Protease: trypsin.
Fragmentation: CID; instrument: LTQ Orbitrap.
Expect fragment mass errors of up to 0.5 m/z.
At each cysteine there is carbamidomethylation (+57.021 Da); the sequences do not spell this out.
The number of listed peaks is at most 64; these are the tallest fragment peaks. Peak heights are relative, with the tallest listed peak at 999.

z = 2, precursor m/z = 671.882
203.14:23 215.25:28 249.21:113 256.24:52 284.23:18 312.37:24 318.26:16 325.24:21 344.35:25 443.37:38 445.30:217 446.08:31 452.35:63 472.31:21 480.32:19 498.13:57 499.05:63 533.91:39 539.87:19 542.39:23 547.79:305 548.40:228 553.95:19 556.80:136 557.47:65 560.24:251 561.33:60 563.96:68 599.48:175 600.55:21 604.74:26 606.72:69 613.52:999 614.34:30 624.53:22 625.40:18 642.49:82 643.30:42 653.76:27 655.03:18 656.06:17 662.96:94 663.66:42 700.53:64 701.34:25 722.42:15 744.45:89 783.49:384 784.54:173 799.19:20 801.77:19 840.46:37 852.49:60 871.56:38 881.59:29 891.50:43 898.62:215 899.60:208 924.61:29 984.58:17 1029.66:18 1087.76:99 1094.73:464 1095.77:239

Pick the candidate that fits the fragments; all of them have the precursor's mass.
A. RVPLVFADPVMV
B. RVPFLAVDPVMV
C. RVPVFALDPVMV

The peptide is RVPVFALDPVMV (C). Matched b and y ions by option: 11 for A, 11 for B and 15 for C.

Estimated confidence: 0.99
Ions assigned:
249.21 y2
256.24 b2
325.24 a3
445.30 y4
452.35 b4
542.39 y5-H2O
547.79 b10(2+)
560.24 y5
561.33 y5 M+1
599.48 b5
600.55 b5 M+1
613.52 b11(2+)
642.49 a6
662.96 precursor-H2O(2+)
744.45 y7
783.49 b7
784.54 b7 M+1
881.59 b8-NH3
891.50 y8
898.62 b8
1087.76 y10
1094.73 b10
1095.77 b10 M+1